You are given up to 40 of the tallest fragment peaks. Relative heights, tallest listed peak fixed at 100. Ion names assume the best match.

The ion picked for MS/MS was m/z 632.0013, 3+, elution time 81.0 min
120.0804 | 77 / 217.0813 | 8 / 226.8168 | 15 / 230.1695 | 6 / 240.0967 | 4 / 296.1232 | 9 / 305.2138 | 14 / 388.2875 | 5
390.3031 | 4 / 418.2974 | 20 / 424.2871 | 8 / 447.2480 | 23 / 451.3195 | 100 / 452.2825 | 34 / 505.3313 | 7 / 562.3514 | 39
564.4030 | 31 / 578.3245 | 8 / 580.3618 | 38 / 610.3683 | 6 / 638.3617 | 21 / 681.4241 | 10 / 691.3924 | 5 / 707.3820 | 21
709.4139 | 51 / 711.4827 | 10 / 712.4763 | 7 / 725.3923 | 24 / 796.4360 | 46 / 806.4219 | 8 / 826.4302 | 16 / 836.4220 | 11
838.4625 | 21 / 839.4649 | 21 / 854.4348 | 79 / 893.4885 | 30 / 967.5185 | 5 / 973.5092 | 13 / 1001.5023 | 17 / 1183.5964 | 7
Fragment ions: 451.3195 (y1+); 854.4348 (b4+); 120.0804 (immonium F); 796.4360 (y4+); 562.3514 (y2-H2O+); 580.3618 (y2+); 452.2825 (b1+); 893.4885 (y5+); 725.3923 (b3+); 447.2480 (y5++); 707.3820 (b3-H2O+); 638.3617 (b2+); 1001.5023 (b5+); 305.2138 (whole tag); 973.5092 (a5+); 836.4220 (b4-H2O+); 217.0813 (internal SE); 424.2871 (a1+); 610.3683 (a2+); 691.3924 (y3-H2O+)
Proposed peptide: [TMTpro]-FWSEFPSEEK[TMTpro] (0.99)
Mods: a TMTpro tag on the N-terminus and a TMTpro tag on K10
Precursor mass error: +0.8 ppm
Matched intensity: 70%
Backbone bonds with an ion: 8 of 9
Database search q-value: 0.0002
From protein: Transcriptional regulator, MarR family (Bd0646, Q6MQ39)
Position in protein: 150-159
Measured neutral mass: 1892.982 Da
Stretches of unproven order: S7-E8

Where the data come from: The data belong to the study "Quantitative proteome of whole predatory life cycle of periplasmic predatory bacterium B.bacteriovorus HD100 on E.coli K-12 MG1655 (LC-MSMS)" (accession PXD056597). Species: Bdellovibrio bacteriovorus HD100. Conditions of this sample: strain: HD100 and K-12 MG1655; material: cell pellet; genotype: wild type; medium: Ca/HEPES buffer. The proteins had been digested by trypsin. The peptides were measured on Orbitrap Fusion Lumos.